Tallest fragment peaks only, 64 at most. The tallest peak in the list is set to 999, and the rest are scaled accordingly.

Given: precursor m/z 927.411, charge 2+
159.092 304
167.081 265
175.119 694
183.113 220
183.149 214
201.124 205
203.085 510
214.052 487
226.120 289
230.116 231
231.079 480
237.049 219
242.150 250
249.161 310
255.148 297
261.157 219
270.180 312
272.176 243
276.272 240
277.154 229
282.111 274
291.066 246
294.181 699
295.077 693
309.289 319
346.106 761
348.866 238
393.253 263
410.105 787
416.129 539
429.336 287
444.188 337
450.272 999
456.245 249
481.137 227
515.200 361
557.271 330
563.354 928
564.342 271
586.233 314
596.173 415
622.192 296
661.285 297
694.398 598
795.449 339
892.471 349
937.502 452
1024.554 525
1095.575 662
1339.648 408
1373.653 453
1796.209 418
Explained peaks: 231.079: b2-CH4SO; 270.180: int LGV; 277.154: y2-NH3; 294.181: y2; 295.077: b2; 346.106: b3-CH4SO; 393.253: y3; 410.105: b3; 450.272: y4; 481.137: b4; 563.354: y5; 596.173: b5; 694.398: y6; 795.449: y7; 937.502: y9; 1024.554: y10; 1095.575: y11; 1373.653: y13
Ranked matches:
- M(+15.99)M(+15.99)DADYASAATMLGVFK (99%)
PTMs: oxidation on M1 and oxidation on M2; Monoisotopic mass: 1852.8045 Da; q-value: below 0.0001; Precursor neutral mass: 1852.807 Da; Order taken from the database: F16-K17

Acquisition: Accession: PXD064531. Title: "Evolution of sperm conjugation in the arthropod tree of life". The sample: organism: Cuerna striata; material: spermatostyles (pooled from several males); extract: SDS-PAGE gel slice, in-gel tryptic digest; fraction: gel slice 2. Proteins were proteolysed with trypsin. Instrument used: Orbitrap Fusion Lumos.